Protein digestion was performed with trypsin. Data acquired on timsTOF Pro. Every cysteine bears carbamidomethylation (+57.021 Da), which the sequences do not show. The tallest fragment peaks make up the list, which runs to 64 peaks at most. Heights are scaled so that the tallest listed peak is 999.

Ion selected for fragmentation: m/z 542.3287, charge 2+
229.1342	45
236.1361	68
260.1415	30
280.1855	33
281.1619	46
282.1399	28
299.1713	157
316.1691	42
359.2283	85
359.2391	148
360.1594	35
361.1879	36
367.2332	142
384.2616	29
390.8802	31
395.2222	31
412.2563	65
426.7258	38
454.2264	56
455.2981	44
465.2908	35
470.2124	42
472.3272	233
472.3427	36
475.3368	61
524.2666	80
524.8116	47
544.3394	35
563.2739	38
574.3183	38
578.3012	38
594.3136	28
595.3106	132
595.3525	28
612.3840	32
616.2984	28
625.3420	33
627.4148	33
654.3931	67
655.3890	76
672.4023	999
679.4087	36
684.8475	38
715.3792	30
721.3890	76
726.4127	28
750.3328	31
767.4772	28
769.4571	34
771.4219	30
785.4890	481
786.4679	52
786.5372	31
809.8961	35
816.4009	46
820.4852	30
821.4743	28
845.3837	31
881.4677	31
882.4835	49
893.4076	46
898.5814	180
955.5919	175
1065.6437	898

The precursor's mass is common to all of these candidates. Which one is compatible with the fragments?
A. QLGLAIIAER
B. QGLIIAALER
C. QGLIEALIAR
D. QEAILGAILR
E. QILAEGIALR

QGLIEALIAR, listed as C. Matched b and y ions: 5 for A, 6 for B, 8 for C, 2 for D and 3 for E.

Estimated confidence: almost certain
Fragment ions: {"281.1619": "b3-18", "282.1399": "b3-17", "299.1713": "b3", "359.2391": "y3", "384.2616": "a4", "395.2222": "b4-17", "412.2563": "b4", "455.2981": "y4-17", "472.3272": "y4", "524.2666": "b5-17", "595.3106": "b6-17", "654.3931": "y6-18", "655.3890": "y6-17", "672.4023": "y6", "767.4772": "y7-18", "785.4890": "y7", "820.4852": "b8-18", "821.4743": "b8-17", "898.5814": "y8", "955.5919": "y9"}